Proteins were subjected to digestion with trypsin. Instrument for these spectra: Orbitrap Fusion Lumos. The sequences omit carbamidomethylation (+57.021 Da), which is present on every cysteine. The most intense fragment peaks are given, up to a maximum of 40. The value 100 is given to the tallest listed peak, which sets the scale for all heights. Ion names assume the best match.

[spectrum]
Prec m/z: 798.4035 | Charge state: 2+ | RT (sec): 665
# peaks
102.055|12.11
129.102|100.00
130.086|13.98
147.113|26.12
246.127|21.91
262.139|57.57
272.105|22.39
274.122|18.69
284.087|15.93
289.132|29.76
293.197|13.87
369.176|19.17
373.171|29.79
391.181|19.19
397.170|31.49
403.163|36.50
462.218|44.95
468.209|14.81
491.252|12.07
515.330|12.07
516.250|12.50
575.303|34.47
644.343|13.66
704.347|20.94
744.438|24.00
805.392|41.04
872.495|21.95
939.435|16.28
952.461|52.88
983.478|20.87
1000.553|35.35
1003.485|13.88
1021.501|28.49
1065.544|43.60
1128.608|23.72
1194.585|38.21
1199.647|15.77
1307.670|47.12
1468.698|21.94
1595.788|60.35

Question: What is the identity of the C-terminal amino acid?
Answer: It is lysine (K).

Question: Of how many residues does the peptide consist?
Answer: Length: 13 residues.

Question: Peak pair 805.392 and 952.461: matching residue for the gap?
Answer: The two peaks differ by 147.069; this matches phenylalanine (F), residue mass 147.068.

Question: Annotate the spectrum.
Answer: y1 (147.113); y2 (262.139); y3 (391.181); y4 (462.218); y5 (575.303); y6 (704.347); y7 (805.392); y8 (952.461); y9 (1065.544); y10 (1194.585); y11 (1307.670); b2 (289.132); b5 (644.343); b8 (1021.501); y1-H2O (129.102); y1-NH3 (130.086); y3-H2O (373.171); b2-NH3 (272.105); b8-H2O (1003.485); p (1595.788); int. CL-CO (246.127); int. CL (274.122); int. CLE (403.163); int. ELFT (491.252); int. CLEL (516.250); imm E (102.055)

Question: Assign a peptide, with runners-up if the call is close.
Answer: KCLELFTELAEDK
Confidence: almost certain, 99%

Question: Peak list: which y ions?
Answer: y1, y2, y3, y4, y5, y6, y7, y8, y9, y10 and y11.

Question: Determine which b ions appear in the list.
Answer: b2, b5 and b8.